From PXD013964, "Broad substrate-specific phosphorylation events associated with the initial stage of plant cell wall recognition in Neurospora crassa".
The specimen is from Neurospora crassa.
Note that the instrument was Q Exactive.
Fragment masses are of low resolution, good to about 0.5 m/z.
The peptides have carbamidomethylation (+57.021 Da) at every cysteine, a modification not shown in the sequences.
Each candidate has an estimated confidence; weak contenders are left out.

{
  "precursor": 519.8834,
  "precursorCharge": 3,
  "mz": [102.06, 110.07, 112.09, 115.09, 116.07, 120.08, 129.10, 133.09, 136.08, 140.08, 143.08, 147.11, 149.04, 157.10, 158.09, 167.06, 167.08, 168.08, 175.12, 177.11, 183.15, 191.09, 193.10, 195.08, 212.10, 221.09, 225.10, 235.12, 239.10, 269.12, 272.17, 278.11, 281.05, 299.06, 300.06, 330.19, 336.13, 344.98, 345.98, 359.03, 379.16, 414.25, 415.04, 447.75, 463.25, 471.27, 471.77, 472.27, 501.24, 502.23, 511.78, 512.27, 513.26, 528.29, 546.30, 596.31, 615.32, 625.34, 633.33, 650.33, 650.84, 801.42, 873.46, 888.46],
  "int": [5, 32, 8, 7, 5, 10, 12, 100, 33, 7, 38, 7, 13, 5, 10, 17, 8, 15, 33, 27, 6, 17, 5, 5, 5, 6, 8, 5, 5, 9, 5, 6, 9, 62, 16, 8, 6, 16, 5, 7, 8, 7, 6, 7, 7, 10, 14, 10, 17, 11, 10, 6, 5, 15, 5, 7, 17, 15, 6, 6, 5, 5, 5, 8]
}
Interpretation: SMSEHSS[+79.9663]VSGGGLSR
Conf.: low
Lower-ranked matches: SMSEHSSVSGGGLS[+79.9663]R (very low); SMSEHSSVS[+79.9663]GGGLSR (very low); SMSEHS[+79.9663]SVSGGGLSR (very low)
Precursor neutral mass: 1556.628 Da
Peak identities (first sequence): 110.07 is imm H | 157.10 is y1-H2O | 158.09 is y1-NH3 | 175.12 is y1 | 191.09 is a2 | 278.11 is a3 | 330.19 is b6^2+ | 463.25 is b8^2+ | 471.27 is y5-H2O | 528.29 is y6-H2O | 546.30 is y6 | 615.32 is y7-H2O | 633.33 is y7 | 801.42 is y9-H3PO4 | 888.46 is y10-H3PO4